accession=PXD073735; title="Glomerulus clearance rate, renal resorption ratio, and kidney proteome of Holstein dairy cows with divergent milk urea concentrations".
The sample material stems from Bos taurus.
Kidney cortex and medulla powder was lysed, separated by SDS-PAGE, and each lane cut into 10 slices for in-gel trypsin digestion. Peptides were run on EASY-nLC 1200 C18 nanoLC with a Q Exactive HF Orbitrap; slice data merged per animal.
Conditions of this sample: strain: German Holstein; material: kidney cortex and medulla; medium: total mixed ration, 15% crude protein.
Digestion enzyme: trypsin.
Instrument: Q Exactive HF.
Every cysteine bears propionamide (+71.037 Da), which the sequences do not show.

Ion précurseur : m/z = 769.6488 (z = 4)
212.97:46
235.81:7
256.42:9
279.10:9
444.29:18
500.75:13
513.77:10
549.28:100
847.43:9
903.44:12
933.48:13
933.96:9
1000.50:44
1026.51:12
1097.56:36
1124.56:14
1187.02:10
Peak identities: 549.28 is y11 2+; 1000.50 is y10; 1097.56 is y11; 444.29 is y4; 1124.56 is b10; 500.75 is y10 2+; 933.48 is b17 2+; 903.44 is y9; 279.10 is int YD
Possible peptides:
  TAIPHYDVQVIDDKGNVLPPGTEGDVGIR (60%)
Observed mass: 3074.566 Da